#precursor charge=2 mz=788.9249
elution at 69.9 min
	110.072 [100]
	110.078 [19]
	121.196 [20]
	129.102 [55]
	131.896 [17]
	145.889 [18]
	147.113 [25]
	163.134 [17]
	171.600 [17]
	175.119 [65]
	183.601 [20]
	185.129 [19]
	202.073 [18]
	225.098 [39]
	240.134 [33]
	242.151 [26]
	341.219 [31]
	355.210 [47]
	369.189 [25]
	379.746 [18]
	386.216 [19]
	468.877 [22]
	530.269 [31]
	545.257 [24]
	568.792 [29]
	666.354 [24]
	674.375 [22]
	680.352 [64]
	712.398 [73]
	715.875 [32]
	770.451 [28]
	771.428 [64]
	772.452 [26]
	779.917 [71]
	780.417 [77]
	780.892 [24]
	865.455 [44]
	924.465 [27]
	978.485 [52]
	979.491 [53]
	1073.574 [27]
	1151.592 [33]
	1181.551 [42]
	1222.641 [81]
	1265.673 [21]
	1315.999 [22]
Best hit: ILVDRDPDGAVAHAK
Reliability: good, 90%
Modified residues: none
Calculated monoisotopic mass: 1575.8369 Da
Error: -1.1 ppm
Backbone bonds with an ion: 7 of 14
Protein's organism: Mus musculus
Measured neutral mass: 1575.835 Da
Residues whose order the peaks leave open: I1-D4, R5-D6, P7-D8, G9-V11
Annotation: imm(H) = 110.072, y1-H2O = 129.102, y1 = 147.113, internal AVA = 242.151, y3 = 355.210, internal RDP = 369.189, y11^2 = 568.792, b13^2 = 680.352, b6 = 712.398, b14^2 = 715.875, prec-H2O^2 = 779.917, prec-NH3^2 = 780.417, y9 = 865.455, b8 = 924.465, b11 = 1151.592, b12 = 1222.641

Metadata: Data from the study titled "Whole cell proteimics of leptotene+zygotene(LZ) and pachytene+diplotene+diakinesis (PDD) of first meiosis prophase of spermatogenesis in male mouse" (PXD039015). The sample analysed here came from Mus musculus. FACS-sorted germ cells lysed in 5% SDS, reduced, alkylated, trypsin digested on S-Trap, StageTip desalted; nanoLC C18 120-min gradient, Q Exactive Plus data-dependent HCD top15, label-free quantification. Proteins were proteolysed with trypsin. Fragmentation by HCD; spectra measured on Q Exactive Plus.